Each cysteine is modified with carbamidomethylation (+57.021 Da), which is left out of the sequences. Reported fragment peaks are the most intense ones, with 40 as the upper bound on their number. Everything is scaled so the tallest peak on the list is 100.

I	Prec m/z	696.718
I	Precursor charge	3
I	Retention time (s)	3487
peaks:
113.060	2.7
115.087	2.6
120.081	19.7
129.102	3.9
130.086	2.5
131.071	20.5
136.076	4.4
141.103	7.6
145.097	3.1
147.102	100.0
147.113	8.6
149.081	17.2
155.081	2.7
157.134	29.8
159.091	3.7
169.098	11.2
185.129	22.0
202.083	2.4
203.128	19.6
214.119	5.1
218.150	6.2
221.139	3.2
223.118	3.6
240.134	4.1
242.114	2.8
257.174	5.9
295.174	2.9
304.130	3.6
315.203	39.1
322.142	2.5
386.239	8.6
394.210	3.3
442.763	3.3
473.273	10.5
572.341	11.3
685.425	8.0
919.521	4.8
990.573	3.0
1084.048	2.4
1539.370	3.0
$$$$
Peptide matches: {"AIVNSTTPAAATASFIVSAPAK": "probable"}
PTMs: none
Molecular formula: C93H154N24O30
Explained intensity: 49%
Backbone bonds with an ion: 10 of 21
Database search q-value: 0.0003
Measured neutral mass: 2087.132 Da
Fragment annotation:
315.203 y3
157.134 a2
185.129 b2
120.081 imm(F)
572.341 y6
169.098 internal PA
473.273 y5
147.113 y1
386.239 y4
685.425 y7
141.103 internal PA-CO
218.150 y2
214.119 internal VN
919.521 y9
240.134 internal PAA
129.102 y1-H2O
990.573 y10
130.086 y1-NH3
202.083 internal NS

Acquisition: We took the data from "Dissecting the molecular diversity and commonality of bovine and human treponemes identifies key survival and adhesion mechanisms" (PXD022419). Conditions of this sample: material: cell pellet. The proteins had been digested by trypsin. The instrument used was Q Exactive.